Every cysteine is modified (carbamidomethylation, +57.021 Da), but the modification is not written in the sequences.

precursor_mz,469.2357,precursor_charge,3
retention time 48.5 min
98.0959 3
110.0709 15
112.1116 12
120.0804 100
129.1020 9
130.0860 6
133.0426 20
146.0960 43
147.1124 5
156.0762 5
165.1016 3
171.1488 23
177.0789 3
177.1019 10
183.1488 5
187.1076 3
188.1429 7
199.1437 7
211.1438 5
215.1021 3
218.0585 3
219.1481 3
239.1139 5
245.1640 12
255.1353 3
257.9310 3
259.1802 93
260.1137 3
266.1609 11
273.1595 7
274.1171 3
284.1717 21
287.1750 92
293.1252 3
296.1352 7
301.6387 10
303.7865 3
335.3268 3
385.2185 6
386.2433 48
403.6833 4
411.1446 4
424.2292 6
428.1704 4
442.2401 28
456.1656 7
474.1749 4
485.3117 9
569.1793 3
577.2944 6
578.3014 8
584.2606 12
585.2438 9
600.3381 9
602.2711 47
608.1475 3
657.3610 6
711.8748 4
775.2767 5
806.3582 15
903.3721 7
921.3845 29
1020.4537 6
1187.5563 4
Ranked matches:
  [+26.0157]-LFVVDGFCGTHK 90%
Mods: an acetaldehyde adduct on the N-terminus
Bonds covered: 10 of 11
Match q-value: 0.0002
Order taken from the database: L1-F2
Peaks accounted for:
immonium H: 110.0709
a1: 112.1116
immonium F: 120.0804
y1-H2O: 129.1020
y1-NH3: 130.0860
immonium C(cam): 133.0426
y1: 147.1124
internal-VV-CO: 171.1488
internal-VD-CO: 187.1076
internal-VV: 199.1437
internal-VD: 215.1021
internal-CG: 218.0585
internal-TH: 239.1139
a2: 259.1802
y2-H2O: 266.1609
y2: 284.1717
b2: 287.1750
y5-NH3²⁺: 293.1252
internal-GTH: 296.1352
y5²⁺: 301.6387
y3: 385.2185
b3: 386.2433
y7²⁺: 403.6833
y4-H2O: 424.2292
y4: 442.2401
internal-CGTH: 456.1656
b4: 485.3117
y5-H2O: 584.2606
y5-NH3: 585.2438
b5: 600.3381
y5: 602.2711
b6: 657.3610
y7: 806.3582
y8-H2O: 903.3721
y8: 921.3845
y9: 1020.4537

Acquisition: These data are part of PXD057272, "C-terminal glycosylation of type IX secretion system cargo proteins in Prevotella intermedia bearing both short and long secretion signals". Origin (species): Prevotella intermedia ATCC 25611 = DSM 20706. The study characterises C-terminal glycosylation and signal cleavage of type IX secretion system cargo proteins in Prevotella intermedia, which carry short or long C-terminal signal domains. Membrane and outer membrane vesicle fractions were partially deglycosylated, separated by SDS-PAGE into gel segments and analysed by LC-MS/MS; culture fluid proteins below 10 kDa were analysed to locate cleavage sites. Recorded for this sample: strain: ATCC 25611; medium: brain-heart infusion and tryptic soy broth with hemin, vitamin K and cysteine; time: 24 h growth. The proteins underwent trypsin digestion. Recorded on Orbitrap Fusion Lumos.